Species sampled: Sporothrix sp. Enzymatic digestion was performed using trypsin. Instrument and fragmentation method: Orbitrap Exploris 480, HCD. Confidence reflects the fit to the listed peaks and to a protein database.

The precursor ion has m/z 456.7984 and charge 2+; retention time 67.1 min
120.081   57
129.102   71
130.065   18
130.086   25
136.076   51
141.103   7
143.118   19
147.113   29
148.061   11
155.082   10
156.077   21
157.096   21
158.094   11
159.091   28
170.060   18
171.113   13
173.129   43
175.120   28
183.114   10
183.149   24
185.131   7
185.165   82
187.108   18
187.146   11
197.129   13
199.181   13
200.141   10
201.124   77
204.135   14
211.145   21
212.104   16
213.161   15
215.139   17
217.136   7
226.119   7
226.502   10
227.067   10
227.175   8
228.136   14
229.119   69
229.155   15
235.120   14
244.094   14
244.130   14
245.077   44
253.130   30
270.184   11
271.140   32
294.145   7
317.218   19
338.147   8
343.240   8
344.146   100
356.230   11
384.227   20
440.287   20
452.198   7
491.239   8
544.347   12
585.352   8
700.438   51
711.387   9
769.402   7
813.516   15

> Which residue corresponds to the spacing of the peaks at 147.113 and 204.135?
Spacing 57.022 -> glycine (G), residue mass 57.021.

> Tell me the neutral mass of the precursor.
It comes to 911.582 Da, via (m/z − 1.00728) × 2.

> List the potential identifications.
VLGVNILGK (confidence 0.99)

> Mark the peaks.
  129.102 y1-H2O
  130.086 y1-NH3
  147.113 y1
  185.165 a2
  187.108 y2-NH3
  204.135 y2
  213.161 b2
  270.184 b3
  271.140 int GVN
  317.218 y3
  384.227 int LGVN
  440.287 int VNIL
  544.347 y5
  700.438 y7
  813.516 y8

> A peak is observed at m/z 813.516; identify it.
m/z: 813.516 | Ion: y8 | Description: the last 8 residues (LGVNILGK), charge 1+

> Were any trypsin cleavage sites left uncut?
None were missed.

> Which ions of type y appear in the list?
y1, y2, y3, y5, y7 and y8.

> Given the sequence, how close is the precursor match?
m/z calculated: 456.7975. Resulting error: +2.0 ppm.